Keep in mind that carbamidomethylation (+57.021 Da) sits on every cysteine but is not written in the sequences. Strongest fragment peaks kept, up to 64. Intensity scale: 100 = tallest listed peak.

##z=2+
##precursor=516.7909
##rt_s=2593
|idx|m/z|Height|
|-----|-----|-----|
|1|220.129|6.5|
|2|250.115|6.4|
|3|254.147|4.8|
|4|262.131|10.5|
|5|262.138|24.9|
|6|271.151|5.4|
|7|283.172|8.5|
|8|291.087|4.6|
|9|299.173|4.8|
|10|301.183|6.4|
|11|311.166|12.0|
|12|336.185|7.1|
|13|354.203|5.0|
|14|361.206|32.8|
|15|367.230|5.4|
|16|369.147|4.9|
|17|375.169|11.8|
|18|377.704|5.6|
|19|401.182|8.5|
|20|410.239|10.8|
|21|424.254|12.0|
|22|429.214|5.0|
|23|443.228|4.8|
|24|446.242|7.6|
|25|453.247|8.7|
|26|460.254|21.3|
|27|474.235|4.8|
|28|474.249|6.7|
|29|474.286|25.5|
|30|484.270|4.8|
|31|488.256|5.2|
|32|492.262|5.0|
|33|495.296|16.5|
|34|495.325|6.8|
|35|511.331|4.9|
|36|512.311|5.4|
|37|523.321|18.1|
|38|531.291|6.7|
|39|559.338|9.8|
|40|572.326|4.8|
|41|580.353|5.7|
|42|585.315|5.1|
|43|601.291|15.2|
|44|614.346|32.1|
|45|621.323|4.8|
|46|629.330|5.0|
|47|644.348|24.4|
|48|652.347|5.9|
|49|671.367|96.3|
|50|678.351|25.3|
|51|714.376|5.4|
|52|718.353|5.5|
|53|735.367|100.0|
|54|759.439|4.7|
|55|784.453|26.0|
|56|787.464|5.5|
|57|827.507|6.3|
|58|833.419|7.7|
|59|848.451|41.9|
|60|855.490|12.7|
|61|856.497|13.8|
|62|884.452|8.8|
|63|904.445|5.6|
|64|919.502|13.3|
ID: LALGGM(ox)LVDK
P(correct): 99%
Mods: oxidation on M6 | Calculated mass: 1031.5685 Da | Precursor error: -1.2 ppm | Explained intensity: 55% | Residues the ladder does not order: L1-A2, D9-K10
Assignments: y2 +DK (262.138) | y3 +V (361.206) | y4 +L (474.286) | y5 +M(ox) (621.323) | y5^2+ (311.166) | y6 +G (678.351) | y7 +G (735.367) | y8 +L (848.451) | y6-CH4SO (614.346) | y7-CH4SO (671.367) | y8-CH4SO (784.453) | y9-CH4SO (855.490) | int. ALGG (299.173) | int. LGGM(ox) (375.169) | y9-CH4SO 13C (856.497)

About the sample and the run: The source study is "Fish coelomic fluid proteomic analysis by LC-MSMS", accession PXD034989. Digestion enzyme: trypsin. MS used: timsTOF Pro.